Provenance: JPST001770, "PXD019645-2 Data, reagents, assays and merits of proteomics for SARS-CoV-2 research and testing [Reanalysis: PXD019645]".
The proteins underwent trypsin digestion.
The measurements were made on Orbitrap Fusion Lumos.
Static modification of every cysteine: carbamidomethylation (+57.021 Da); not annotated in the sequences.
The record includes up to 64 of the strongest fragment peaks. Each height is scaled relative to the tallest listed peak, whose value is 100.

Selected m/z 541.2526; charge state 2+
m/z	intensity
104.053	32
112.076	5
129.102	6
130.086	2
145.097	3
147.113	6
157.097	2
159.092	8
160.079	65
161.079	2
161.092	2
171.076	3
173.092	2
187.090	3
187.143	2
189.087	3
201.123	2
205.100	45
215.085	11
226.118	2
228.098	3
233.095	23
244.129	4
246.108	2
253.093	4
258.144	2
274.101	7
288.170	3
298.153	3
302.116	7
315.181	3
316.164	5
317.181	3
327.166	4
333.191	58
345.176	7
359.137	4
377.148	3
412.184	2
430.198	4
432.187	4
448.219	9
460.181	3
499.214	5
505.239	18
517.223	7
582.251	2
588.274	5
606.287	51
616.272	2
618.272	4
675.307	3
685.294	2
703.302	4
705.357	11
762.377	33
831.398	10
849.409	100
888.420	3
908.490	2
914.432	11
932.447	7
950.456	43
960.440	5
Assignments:
104.053 imm. M
129.102 y1-H2O
130.086 y1-NH3
147.113 y1
157.097 GV internal
159.092 imm. W
161.092 TS-CO internal
171.076 TS-H2O internal
189.087 TS internal
201.123 VT internal
205.100 a2
215.085 b2-H2O
226.118 SGV-H2O internal
228.098 TSG-H2O internal
233.095 b2
244.129 SGV internal
246.108 TSG internal
258.144 GVT internal
274.101 TGD internal
302.116 b3-H2O
315.181 y2-H2O
316.164 y2-NH3
333.191 y2
345.176 TSGV internal
359.137 b4-H2O
377.148 b4
448.219 y3
460.181 TGDW internal
505.239 y4
588.274 y5-H2O
606.287 y5
616.272 b7-H2O
705.357 y6
762.377 y7
831.398 y8-H2O
849.409 y8
932.447 y9-H2O
950.456 y9
Candidates:
* MTSGVTGDWK	99%
Mods: none
Error: -0.3 ppm
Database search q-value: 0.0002
Precursor neutral mass: 1080.491 Da
Residues the ladder does not order: none